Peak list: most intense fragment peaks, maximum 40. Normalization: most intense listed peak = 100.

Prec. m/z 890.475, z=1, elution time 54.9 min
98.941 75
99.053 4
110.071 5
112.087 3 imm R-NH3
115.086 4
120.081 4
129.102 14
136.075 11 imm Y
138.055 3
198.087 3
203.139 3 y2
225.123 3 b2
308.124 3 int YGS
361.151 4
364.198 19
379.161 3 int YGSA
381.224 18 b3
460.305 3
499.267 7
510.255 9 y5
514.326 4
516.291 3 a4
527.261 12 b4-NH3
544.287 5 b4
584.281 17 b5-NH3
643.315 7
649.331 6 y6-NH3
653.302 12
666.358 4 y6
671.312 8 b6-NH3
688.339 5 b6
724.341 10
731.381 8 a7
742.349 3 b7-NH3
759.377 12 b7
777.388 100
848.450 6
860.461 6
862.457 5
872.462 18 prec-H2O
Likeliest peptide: (-17.03)-QLRYGSAL
Estimated probability: 0.99
Chemical formula: C40H63N11O12
Share of listed intensity explained: 34%
Bonds covered: 5 of 7
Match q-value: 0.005
From protein: E3 ubiquitin-protein ligase UBR5 (UBR5, O95071)
Protein's organism: Homo sapiens
Precursor neutral mass: 889.468 Da
Order taken from the database: Q1-L2, G5-S6

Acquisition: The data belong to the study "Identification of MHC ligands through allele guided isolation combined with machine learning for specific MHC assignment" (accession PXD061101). Sample species: Homo sapiens. The study tests how the acetonitrile concentration used to elute MHC class I ligands from C18 cartridges changes which ligands are recovered, including modified peptides and allele-specific ligands. Immunoprecipitated MHC eluates from one cell line lysate were split and eluted with 5%, 20%, 35%, 50% acetonitrile or a sequential mix. The data also support a new MHC class I ligand prediction algorithm. The sample: strain: LP-1; material: cell line MHC class I immunopeptides; extract: sequential acetonitrile elution (mix). The spectra come from peptides that were not subjected to protease digestion. Spectra from Q Exactive, fragmentation method HCD.